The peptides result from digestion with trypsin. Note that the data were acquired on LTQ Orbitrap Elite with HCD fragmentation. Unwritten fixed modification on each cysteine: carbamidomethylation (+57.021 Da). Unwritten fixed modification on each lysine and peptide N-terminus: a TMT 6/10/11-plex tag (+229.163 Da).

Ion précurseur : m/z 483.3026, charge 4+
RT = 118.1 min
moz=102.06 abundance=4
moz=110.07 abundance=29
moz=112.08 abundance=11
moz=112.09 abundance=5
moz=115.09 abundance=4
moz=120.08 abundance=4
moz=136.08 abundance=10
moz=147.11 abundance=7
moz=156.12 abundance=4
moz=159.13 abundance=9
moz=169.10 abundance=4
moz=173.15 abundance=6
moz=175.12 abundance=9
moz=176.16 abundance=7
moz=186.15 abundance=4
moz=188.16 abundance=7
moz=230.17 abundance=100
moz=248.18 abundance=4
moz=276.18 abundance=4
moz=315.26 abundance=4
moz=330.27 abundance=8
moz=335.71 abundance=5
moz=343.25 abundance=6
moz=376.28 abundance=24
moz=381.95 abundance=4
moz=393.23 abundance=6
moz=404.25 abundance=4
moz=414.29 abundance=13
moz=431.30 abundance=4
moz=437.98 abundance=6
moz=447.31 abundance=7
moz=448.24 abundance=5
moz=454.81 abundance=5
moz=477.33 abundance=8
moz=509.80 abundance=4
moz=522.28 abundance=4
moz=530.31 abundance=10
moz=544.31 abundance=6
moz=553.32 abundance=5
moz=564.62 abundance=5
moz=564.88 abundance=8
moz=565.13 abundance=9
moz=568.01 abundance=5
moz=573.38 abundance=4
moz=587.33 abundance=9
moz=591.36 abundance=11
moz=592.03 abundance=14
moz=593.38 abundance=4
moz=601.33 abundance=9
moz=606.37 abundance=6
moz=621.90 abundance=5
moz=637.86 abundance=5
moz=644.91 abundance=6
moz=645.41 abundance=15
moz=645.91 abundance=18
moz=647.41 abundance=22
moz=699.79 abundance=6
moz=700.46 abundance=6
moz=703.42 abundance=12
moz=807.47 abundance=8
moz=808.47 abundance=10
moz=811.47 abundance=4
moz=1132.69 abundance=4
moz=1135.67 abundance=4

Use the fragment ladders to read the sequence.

Precursor at m/z 483.3026 and 4+, hence neutral mass 1929.181 Da.

y ladder, starting at 19.018 for water plus a proton, read from the C-terminus:
y1 376.28: +357.26 = K(+229.16)
y2 477.33: +101.05 = T
y3 606.37: +129.04 = E
y4 703.42: +97.05 = P
What is left from the last y ion to MH+: 1226.77 = unidentified residues

b ladder (N-terminus first), start = proton (1.007):
b1 343.25: +342.24 = L/I with the terminal +229.16
b2 414.29: +71.04 = A

From b 414.29, y 703.42 and the neutral mass: 813.49 = unidentified residues

So far the sequence reads LA<gap 813.49>PETK, with masses in place of the unread parts. L = Leu or Ile.

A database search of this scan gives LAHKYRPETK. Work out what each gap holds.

- HK(+229.16)YR: calculated 813.481, observed 813.49
The peptide's calculated mass is 1929.177 Da.

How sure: confident, 99%
Identified fragments: 376.28: y1, 477.33: y2, 606.37: y3, 703.42: y4, 343.25: b1, 414.29: b2, 276.18: b3^2+, 454.81: b4^2+, 315.26: a1, 102.06: imm E, 110.07: imm H, 112.09: imm R-NH3, 136.08: imm Y, 230.17: tag ion